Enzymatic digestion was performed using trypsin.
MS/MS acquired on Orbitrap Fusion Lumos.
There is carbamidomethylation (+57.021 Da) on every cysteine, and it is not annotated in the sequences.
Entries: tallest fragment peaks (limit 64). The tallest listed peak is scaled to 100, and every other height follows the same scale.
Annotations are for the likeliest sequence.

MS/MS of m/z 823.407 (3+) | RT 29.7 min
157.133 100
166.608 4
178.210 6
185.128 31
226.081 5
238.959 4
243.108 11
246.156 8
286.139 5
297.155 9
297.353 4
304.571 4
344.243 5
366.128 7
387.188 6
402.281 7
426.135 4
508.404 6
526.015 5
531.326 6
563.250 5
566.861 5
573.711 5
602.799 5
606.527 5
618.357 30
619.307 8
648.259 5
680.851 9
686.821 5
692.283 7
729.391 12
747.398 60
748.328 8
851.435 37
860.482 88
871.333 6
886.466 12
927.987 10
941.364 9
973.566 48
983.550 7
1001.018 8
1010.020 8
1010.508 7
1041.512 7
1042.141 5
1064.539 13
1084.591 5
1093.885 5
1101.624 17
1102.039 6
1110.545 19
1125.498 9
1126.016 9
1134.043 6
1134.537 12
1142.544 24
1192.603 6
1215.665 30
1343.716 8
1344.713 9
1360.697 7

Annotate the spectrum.
a2	157.133
b2	185.128
int. QN	243.108
int. SDY	366.128
b4	387.188
y3	402.281
int. DYM[+15.9949]	426.135
y4	531.326
b10²⁺	563.250
y5	618.357
y6-H2O	729.391
y6	747.398
b13²⁺	748.328
y7	860.482
y15²⁺	886.466
y8	973.566
y17²⁺	1041.512
y9-NH3	1084.591
y9	1101.624
y19-CH4SO²⁺	1110.545
y19²⁺	1142.544
y10	1215.665
y11	1343.716
y11 iso1	1344.713

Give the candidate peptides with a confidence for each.
* AISDYM[+15.9949]KDNAQNQLLESERVK (0.99)
Looks chimeric with: GDLPAQNVPEIHEAR, 2+, precursor 823.41. Ions: y2 246.156, b3 286.139, y7 851.435, y9 1064.539, y10 1192.603, y12 1360.697